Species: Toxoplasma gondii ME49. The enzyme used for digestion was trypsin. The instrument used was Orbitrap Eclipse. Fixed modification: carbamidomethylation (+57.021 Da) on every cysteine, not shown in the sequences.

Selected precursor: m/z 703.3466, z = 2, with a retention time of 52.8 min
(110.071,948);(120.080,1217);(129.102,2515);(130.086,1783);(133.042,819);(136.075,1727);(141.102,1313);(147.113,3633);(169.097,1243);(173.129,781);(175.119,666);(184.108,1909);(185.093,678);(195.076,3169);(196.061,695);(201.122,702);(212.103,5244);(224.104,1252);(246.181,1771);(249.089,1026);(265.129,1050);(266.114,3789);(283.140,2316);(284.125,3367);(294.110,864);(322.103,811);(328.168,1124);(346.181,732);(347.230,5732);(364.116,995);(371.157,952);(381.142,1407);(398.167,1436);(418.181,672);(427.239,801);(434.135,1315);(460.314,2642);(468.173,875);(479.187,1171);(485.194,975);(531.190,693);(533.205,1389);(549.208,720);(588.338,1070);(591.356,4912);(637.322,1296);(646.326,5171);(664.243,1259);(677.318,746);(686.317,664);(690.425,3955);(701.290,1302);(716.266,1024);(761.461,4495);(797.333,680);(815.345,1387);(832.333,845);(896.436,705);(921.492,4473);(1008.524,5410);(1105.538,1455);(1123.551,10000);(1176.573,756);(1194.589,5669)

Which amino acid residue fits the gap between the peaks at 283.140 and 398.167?
The residue mass of aspartate (D) is 115.027, which matches the gap of 115.027.

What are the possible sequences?
NPADSCAVMITVK (prob. 99%)

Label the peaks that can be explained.
- 1123.551: y10
- 347.230: y3
- 1194.589: y11
- 1008.524: y9
- 212.103: b2
- 646.326: y12++
- 591.356: y5
- 761.461: y7
- 921.492: y8
- 690.425: y6
- 266.114: b3-NH3
- 147.113: y1
- 284.125: int PAD
- 195.076: b2-NH3
- 460.314: y4
- 129.102: y1-H2O
- 283.140: b3
- 184.108: a2
- 130.086: y1-NH3
- 246.181: y2
- 1105.538: y10-H2O
- 398.167: b4
- 381.142: b4-NH3
- 815.345: b8
- 434.135: int ADSC
- 141.102: int PA-CO
- 637.322: y12-H2O++
- 169.097: int PA
- 328.168: int MIT-H2O
- 265.129: b3-H2O
- 716.266: b7
- 485.194: b5
- 371.157: int PADS
- 468.173: b5-NH3
- 133.042: imm. C(cam)
- 173.129: int TV-CO
- 1176.573: y11-H2O
- 346.181: int MIT
- 201.122: int TV
- 531.190: int PADSC
- 797.333: b8-H2O

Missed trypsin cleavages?
No missed cleavages.

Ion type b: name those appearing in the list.
b2, b3, b4, b5, b7 and b8.